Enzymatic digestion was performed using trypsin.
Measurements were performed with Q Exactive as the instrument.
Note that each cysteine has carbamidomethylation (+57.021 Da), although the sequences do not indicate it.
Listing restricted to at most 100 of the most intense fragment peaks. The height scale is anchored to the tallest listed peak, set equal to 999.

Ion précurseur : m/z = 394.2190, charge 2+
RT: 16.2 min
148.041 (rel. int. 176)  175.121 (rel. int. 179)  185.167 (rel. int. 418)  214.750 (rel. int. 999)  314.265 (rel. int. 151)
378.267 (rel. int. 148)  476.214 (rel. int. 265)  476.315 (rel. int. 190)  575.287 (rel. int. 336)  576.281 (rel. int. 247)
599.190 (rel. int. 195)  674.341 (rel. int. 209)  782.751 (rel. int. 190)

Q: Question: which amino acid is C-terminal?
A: R = arginine.

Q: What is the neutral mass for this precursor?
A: 786.423 Da [(m/z − 1.00728) × 2].

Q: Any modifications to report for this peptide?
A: No, none.

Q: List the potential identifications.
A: IVVDGER
Assignment confidence: confident, 98%

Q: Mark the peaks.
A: y1 175.121; a2 185.167; y4 476.214; y5 575.287; y6 674.341

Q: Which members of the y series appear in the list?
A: y1, y4, y5 and y6.